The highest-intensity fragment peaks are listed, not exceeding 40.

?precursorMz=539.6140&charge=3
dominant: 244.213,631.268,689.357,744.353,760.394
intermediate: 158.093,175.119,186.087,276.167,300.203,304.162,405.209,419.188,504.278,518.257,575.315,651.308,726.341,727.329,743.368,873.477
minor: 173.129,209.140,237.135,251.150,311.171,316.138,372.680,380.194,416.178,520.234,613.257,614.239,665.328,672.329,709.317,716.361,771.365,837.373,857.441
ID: DGKDSQLIANAVETR, 99%
Modified residues: none; Chemical formula: C66H113N21O26; Monoisotopic mass: 1615.8166 Da; Error: +2.2 ppm; Intensity explained: 75%; Residues whose order the peaks leave open: D1-D4, S5-Q6
Ions assigned:
mz,ion
760.394,y7
744.353,b7
689.357,y6
631.268,b6
504.278,y4
575.315,y5
276.167,y2
743.368,y7-NH3
405.209,y3
175.119,y1
873.477,y8
186.087,internal AN
727.329,b7-NH3
726.341,b7-H2O
158.093,y1-NH3
614.239,b6-NH3
672.329,y6-NH3
857.441,b8
716.361,a7
416.178,b4
613.257,b6-H2O
372.680,b7 2+
316.138,b6 2+

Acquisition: This one is from Entamoeba histolytica HM-1:IMSS. DSP crosslinking, anti-HA agarose immunoprecipitation, HA-peptide elution; SP3 cleanup, reduction/alkylation, on-bead trypsin digestion; nanoLC C18 reverse-phase, Orbitrap Fusion Lumos DDA with HCD; Mascot/Scaffold search. Protein digestion was performed with trypsin. Measurements were performed with Orbitrap Fusion Lumos as the instrument.